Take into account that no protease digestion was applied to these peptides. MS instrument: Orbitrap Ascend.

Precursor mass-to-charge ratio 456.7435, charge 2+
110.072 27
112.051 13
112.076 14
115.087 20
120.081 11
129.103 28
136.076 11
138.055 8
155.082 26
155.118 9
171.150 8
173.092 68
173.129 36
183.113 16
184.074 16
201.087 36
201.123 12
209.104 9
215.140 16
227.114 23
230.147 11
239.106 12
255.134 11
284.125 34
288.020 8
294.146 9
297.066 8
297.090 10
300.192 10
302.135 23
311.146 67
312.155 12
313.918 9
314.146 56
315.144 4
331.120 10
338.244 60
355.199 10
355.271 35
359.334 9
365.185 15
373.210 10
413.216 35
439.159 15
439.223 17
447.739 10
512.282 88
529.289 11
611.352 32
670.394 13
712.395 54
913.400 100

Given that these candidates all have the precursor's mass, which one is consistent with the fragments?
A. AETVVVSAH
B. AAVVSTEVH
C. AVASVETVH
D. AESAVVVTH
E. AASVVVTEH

(A)
The matched b and y ions number 8 for A, 1 for B, 0 for C, 2 for D and 0 for E.

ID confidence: confident
Peak identities: immonium H (110.072) | a2 (173.092) | b2 (201.087) | y2-H2O (209.104) | y2 (227.114) | b3-H2O (284.125) | int. TVV (300.192) | b3 (302.135) | y3 (314.146) | y4 (413.216) | prec-H2O++ (447.739) | y5 (512.282) | y6 (611.352) | y7 (712.395)